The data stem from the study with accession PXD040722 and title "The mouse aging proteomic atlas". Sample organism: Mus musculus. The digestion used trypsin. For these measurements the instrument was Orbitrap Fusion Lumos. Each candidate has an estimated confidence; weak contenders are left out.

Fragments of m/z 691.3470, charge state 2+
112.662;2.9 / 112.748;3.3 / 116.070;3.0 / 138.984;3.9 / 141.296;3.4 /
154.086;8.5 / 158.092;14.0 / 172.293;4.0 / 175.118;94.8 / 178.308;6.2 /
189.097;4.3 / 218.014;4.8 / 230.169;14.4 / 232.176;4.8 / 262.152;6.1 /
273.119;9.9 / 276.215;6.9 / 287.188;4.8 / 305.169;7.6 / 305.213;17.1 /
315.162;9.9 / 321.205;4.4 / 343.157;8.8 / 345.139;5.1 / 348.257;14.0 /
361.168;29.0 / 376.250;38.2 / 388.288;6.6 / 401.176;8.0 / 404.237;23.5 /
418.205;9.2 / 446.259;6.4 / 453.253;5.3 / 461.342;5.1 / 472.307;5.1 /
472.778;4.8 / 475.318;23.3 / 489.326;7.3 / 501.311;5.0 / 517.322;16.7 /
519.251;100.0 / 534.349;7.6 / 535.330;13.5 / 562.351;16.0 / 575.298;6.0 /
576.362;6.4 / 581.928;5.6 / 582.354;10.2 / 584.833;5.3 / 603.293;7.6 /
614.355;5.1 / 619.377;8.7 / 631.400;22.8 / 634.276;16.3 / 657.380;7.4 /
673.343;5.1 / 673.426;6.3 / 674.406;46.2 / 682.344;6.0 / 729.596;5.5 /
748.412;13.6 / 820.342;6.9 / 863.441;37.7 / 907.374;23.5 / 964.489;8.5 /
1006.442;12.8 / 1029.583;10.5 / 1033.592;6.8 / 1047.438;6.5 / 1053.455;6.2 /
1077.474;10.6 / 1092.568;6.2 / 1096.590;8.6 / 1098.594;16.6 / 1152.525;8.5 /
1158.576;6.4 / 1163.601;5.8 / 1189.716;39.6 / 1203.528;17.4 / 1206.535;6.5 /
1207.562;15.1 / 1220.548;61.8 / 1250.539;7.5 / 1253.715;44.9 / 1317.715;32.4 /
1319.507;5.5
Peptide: (+304.21)-AVSGEDTQDR [99%]
Mods: a TMTpro tag on the N-terminus
Calculated monoisotopic mass: 1380.6806 Da
Error: -0.8 ppm
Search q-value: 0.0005
Source protein: Eukaryotic translation initiation factor 3 subunit A (Eif3a, P23116)
Protein positions: 131-140
Organism: Mus musculus
Neutral mass: 1380.679 Da
Order not shown by the fragments: Q8-D9
Ions assigned: y4 = 519.251; y1 = 175.118; b1 = 376.250; b6 = 863.441; y8 = 907.374; b2 = 475.318; tag ion = 305.213; y5 = 634.276; b3 = 562.351; b9 = 1207.562; y1-NH3 = 158.092; a1 = 348.257; b5 = 748.412; y9 = 1006.442; y2-NH3 = 273.119; y3 = 418.205; b4 = 619.377; b7 = 964.489; y3-NH3 = 401.176; a3 = 534.349; y7 = 820.342; precursor-H2O++ = 682.344; internal DTQ = 345.139